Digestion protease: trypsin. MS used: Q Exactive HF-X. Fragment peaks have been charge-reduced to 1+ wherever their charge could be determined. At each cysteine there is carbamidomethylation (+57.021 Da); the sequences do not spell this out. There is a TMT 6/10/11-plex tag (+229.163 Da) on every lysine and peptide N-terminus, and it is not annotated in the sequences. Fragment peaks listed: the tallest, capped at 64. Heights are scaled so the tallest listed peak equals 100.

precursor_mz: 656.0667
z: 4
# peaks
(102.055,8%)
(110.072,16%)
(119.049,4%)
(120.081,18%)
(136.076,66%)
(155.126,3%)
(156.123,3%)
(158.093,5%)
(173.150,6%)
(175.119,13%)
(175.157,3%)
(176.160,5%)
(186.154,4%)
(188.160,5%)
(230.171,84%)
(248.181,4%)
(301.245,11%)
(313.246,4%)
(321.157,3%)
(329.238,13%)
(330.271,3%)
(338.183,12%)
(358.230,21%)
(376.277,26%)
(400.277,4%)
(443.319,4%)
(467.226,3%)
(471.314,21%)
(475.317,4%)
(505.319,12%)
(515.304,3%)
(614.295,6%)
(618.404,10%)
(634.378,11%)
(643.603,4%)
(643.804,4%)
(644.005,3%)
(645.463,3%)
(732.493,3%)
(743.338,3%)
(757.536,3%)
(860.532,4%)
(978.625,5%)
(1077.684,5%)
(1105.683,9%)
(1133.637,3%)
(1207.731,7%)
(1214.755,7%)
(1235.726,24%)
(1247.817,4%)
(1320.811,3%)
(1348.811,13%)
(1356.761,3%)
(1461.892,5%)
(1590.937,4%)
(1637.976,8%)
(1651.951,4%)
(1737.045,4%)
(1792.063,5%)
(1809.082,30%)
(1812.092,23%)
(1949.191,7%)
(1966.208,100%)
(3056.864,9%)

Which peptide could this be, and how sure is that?
QIYYSDKYDDEEFEYR (very strong, 99%)

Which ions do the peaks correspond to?
175.119 y1+; 338.183 y2+; 467.226 y3+; 614.295 y4+; 743.338 y5+; 358.230 b1+; 471.314 b2+; 634.378 b3+; 1356.761 b7+; 158.093 y1-NH3+; 321.157 y2-NH3+; 443.319 a2+; 102.055 imm(E); 120.081 imm(F); 136.076 imm(Y); 230.171 cleaved tag

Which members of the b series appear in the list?
b1, b2, b3 and b7.

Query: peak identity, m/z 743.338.
The signal at m/z 743.338 corresponds to y5+, namely the last 5 residues (EFEYR), charge 1+.

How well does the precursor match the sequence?
Taking 656.0667 as the calculated m/z, the error equals +0.1 ppm.

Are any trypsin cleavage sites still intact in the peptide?
The count is 1, after K7.